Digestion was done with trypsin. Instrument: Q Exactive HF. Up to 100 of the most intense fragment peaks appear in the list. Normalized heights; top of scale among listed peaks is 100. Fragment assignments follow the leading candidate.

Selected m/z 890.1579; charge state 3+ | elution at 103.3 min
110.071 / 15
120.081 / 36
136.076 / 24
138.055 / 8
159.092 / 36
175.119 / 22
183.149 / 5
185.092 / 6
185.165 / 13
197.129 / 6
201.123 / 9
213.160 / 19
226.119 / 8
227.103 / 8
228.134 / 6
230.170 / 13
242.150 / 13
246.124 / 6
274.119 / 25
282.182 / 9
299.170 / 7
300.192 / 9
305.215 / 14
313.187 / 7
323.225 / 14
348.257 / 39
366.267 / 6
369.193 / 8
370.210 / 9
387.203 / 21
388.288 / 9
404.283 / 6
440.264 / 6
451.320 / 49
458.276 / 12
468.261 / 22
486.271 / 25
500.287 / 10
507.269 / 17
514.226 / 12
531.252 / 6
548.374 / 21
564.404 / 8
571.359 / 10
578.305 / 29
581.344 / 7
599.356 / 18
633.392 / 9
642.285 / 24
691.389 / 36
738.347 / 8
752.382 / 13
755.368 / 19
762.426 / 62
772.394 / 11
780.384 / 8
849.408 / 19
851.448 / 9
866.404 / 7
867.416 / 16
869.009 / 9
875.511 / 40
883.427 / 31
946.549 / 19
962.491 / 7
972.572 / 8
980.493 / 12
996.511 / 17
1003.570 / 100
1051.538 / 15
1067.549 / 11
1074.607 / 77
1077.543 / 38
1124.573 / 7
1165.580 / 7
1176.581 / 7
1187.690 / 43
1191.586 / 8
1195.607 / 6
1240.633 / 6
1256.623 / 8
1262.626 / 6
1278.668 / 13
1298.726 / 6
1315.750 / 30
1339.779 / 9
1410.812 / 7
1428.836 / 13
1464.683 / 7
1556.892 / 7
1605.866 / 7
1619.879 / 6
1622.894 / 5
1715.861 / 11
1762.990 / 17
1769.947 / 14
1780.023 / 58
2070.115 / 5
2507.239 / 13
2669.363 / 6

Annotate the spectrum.
120.081 (imm F), 159.092 (imm W), 175.119 (y1), 185.092 (int(PS)), 185.165 (a2), 201.123 (int(LS)), 213.160 (b2), 242.150 (int(QL)), 246.124 (int(SW-CO)), 274.119 (int(SW)), 282.182 (b3-H2O), 299.170 (int(IAN)), 300.192 (b3), 313.187 (int(QLA)), 369.193 (int(LSW-H2O)), 370.210 (int(QQL)), 387.203 (int(LSW)), 458.276 (a4), 468.261 (b4-H2O), 486.271 (b4), 500.287 (int(LSWI)), 507.269 (y4), 514.226 (int(PSNSQ)), 571.359 (a5), 578.305 (y5), 581.344 (b5-H2O), 599.356 (b5), 642.285 (int(PSNSQQ)), 691.389 (y6), 762.426 (y7), 875.511 (y8), 946.549 (y9), 1003.570 (y10), 1074.607 (y11), 1187.690 (y12), 1240.633 (b11), 1298.726 (y13-NH3), 1315.750 (y13), 1428.836 (y14), 1556.892 (y15), 2070.115 (y20)

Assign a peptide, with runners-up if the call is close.
VLSWIPSNSQQLQLAGALAIANFAR (prob. 0.99)

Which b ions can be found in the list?
b2, b3, b4, b5 and b11.

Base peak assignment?
The peak at m/z 1003.570 belongs to y10, i.e. the last 10 residues (GALAIANFAR), charge 1+.

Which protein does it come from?
Rap1 GTPase-GDP dissociation stimulator 1 (Rap1gds1, A0A0G2K1D2), residues 321 to 345.